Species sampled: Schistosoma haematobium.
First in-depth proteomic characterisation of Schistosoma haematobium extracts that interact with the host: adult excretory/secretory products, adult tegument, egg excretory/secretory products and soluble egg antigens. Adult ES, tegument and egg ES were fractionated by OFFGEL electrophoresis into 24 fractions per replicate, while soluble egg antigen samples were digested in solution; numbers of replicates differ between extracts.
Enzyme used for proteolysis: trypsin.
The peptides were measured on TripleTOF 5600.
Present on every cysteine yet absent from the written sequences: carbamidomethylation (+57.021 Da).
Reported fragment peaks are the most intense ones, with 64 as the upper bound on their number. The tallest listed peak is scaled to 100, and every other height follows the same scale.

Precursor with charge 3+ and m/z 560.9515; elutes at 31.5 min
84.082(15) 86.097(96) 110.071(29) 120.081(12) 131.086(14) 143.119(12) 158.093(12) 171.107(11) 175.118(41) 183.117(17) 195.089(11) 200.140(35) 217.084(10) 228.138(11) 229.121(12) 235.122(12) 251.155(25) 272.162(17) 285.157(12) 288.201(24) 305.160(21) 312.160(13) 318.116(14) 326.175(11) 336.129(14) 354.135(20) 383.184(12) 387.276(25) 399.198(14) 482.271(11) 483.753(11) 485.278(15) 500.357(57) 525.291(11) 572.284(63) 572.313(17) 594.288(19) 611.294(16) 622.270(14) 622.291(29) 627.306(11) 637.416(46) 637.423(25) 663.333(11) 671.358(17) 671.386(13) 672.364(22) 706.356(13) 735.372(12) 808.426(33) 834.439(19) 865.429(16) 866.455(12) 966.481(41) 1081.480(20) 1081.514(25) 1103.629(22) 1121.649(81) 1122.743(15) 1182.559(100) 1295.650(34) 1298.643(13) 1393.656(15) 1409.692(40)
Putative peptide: TGINLTDTGHVSYFR
Match confidence: near certain, 99%
Precursor mass error: +3.5 ppm
Bonds covered: 10 of 14
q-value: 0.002
Order not fixed by the main ion series: T1-I3, S12-F14
Fragment matches: 175.118: y1, 572.284: y4, 671.358: y5, 808.426: y6, 865.429: y7, 966.481: y8, 483.753: y8^2, 1081.514: y9, 1182.559: y10, 1295.650: y11, 1409.692: y12, 272.162: b3, 158.093: y1-NH3, 305.160: y2-NH3, 482.271: b5-NH3, 195.089: internal-GH, 200.140: internal-IN-CO, 217.084: internal-TD, 228.138: internal-IN, 285.157: internal-GIN, 86.097: Imm-L/I, 110.071: Imm-H, 120.081: Imm-F